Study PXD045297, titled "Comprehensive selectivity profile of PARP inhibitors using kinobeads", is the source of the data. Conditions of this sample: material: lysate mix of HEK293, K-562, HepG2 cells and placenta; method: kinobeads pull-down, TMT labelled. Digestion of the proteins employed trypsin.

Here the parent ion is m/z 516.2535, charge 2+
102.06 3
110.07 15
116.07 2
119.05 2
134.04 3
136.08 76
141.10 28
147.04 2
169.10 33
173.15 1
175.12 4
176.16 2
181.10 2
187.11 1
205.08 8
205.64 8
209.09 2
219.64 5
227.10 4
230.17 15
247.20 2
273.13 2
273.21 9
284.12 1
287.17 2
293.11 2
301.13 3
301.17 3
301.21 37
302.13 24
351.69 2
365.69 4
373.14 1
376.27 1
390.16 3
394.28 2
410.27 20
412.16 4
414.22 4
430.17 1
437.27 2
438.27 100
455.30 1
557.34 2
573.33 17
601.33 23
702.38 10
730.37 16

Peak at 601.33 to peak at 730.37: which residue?
Observed 129.04, residue mass 129.04, matched to glutamate (E).

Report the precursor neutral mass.
1030.492 Da = 2 × (m/z − 1.00728).

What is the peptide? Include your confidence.
#1 (tmt)-AHYEPAD - high, 98%

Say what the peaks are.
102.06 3 imm. E
110.07 15 imm. H
116.07 2 unassigned
119.05 2 unassigned
134.04 3 y1
136.08 76 imm. Y
141.10 28 int PA-CO
147.04 2 unassigned
169.10 33 int PA
173.15 1 unassigned
175.12 4 unassigned
176.16 2 unassigned
181.10 2 unassigned
187.11 1 unassigned
205.08 8 y2
205.64 8 unassigned
209.09 2 int EP-H2O
219.64 5 unassigned
227.10 4 int EP
230.17 15 intact tag
247.20 2 unassigned
273.13 2 int HY-CO
273.21 9 a1
284.12 1 y3-H2O
287.17 2 unassigned
293.11 2 int YE
301.13 3 int HY
301.17 3 unassigned
301.21 37 b1
302.13 24 y3
351.69 2 unassigned
365.69 4 b4 2+
373.14 1 unassigned
376.27 1 unassigned
390.16 3 int YEP
394.28 2 unassigned
410.27 20 a2
412.16 4 int HYE-H2O
414.22 4 b5 2+
430.17 1 int HYE
437.27 2 unassigned
438.27 100 b2
455.30 1 unassigned
557.34 2 unassigned
573.33 17 a3
601.33 23 b3
702.38 10 a4
730.37 16 b4

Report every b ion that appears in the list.
b1, b2, b3, b4 and b5.

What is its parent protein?
Mitogen-activated protein kinase kinase kinase kinase 4 (MAP4K4, O95819), residues 558 to 564.